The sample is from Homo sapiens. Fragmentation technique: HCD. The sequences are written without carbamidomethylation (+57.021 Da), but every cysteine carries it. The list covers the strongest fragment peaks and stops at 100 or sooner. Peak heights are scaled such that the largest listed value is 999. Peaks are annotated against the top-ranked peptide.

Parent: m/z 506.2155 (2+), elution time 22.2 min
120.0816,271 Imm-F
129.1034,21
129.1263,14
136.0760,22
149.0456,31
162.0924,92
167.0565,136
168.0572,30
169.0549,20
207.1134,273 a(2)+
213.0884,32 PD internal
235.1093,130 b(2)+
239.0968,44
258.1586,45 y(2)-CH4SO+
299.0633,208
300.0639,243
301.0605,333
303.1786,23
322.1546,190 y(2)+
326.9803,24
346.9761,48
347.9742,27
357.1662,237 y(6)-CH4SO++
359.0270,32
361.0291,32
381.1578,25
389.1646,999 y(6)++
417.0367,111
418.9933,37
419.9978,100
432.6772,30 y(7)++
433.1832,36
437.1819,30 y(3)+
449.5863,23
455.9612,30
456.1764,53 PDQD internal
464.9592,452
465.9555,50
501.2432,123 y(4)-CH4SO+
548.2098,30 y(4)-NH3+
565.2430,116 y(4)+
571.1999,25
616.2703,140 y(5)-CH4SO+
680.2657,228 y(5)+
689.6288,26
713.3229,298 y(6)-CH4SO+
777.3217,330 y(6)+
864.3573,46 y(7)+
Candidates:
  FSPDQDM(+15.99)R | very strong, 99%
Modifications: oxidation on M7; Theoretical neutral mass: 1010.4127 Da; Intensity explained: 61%; From protein: Uteroglobin (SCGB1A1, P11684); Protein positions: 49-56; Precursor neutral mass: 1010.416 Da; Order not fixed by the main ion series: M7-R8